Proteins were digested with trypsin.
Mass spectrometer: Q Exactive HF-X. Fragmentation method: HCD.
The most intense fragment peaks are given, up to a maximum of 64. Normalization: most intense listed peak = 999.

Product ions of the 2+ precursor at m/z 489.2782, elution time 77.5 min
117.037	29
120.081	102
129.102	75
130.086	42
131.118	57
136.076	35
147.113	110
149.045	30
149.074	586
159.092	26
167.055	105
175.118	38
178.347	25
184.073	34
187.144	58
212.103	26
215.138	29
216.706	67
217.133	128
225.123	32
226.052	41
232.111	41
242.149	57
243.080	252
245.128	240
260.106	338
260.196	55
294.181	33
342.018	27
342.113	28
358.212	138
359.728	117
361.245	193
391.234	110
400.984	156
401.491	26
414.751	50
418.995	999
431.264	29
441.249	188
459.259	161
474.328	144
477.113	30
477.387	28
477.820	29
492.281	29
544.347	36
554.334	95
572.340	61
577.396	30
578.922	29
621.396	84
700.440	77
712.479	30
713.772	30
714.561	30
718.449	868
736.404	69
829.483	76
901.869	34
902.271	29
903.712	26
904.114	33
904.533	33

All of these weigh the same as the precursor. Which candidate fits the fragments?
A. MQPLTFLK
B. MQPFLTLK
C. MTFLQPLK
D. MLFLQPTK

MQPFLTLK, labeled B. Match counts for b and y ions: 6 for A, 8 for B, 2 for C and 2 for D.

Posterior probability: 0.99
Fragment annotation:
y1 147.113
y2 260.196
y3 361.245
y4 474.328
y5 621.396
y6 718.449
y6++ 359.728
b2 260.106
y1-H2O 129.102
y1-NH3 130.086
y6-H2O 700.440
y7-NH3 829.483
y7-H2O++ 414.751
b2-NH3 243.080
a2 232.111
PFL internal 358.212
PFLT internal 459.259
PFLTL internal 572.340
Imm-F 120.081